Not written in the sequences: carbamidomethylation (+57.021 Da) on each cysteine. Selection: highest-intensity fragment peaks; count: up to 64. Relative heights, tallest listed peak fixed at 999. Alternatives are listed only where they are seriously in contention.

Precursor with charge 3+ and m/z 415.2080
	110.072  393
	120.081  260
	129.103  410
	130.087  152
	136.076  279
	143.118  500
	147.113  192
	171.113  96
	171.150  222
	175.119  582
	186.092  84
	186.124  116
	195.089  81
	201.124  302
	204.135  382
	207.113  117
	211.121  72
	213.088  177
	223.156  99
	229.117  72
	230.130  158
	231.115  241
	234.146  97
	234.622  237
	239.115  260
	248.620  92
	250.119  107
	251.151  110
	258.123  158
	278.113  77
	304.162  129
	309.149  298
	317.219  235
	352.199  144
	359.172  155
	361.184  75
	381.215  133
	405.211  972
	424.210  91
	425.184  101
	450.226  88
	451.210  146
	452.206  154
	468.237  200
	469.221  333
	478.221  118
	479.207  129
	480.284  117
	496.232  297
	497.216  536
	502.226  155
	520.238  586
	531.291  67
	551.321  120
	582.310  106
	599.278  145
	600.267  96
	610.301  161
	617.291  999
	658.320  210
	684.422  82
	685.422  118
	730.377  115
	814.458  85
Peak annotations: 110.072 immonium H, 120.081 immonium F, 175.119 y1, 211.121 int TH-CO, 213.088 int PD, 223.156 int HL-CO, 239.115 int TH, 248.620 b4-H2O++, 251.151 int HL, 258.123 b2-H2O, 304.162 y2, 309.149 y5++, 352.199 int THL, 359.172 b3-H2O, 405.211 y3, 496.232 b4-H2O, 497.216 b4-NH3, 502.226 y4-H2O, 520.238 y4, 599.278 y5-H2O, 600.267 y5-NH3, 610.301 b5-NH3, 617.291 y5, 730.377 y6
First choice: QFTHLPDTER
Certainty: 0.99
Mods: none | Chemical formula: C54H82N16O18 | Monoisotopic mass: 1242.5993 Da | Mass error: +2.3 ppm | Backbone bonds with an ion: 6 of 9 | Protein: Protein Aster-C (GRAMD1C, Q8IYS0) | Location: 74-83 | Organism: Homo sapiens | Order taken from the database: Q1-H4

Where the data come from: In terms of species, the sample is from Homo sapiens. Proteins were proteolysed with trypsin. Fragmented by HCD.